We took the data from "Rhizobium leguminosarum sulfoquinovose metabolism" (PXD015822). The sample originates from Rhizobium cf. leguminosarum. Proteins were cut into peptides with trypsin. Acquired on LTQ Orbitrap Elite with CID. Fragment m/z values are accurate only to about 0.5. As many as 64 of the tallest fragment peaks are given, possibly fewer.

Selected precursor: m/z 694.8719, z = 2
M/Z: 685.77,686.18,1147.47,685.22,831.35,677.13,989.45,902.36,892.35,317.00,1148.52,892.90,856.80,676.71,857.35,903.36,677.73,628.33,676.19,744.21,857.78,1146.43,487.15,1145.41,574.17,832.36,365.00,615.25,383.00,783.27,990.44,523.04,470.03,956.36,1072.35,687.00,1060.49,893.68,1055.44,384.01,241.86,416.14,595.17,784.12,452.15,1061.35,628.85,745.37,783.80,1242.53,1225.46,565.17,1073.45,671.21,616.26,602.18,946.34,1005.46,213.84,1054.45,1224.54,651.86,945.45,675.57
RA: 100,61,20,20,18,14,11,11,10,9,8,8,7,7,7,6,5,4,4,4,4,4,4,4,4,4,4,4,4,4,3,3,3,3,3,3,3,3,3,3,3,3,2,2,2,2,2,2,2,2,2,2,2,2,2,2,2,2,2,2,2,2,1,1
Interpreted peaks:
y3 +GLK	317.00
y4 +V	416.14
y6 +QA	615.25
y7 +E	744.21
y8 +S	831.35
y10 +SA	989.45
y11 +A	1060.49
y12 +S	1147.47
y12^2	574.17
b11	1072.35
b4-NH3	383.00
b5-NH3	470.03
b7-NH3	628.33
b10-NH3	956.36
b11-H2O	1054.45
b11-NH3	1055.44
b13-H2O	1224.54
b13-NH3	1225.46
y9 or b9	902.36
precursor-H2O^2	685.77
y6 iso1	616.26
y7 iso1	745.37
y8 iso1	832.36
y10 iso1	990.44
y11 iso1	1061.35
b11 iso1	1073.45
y12 iso1	1148.52
Top hit: QISASASEQAVGLK
Conf.: 0.99
Next best: nothing close
Molecular formula: C58H101N17O22
Precursor mass error: -1.1 ppm
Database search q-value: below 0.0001
Order not shown by the fragments: Q1-I2, S5-A6, Q9-A10, G12-K14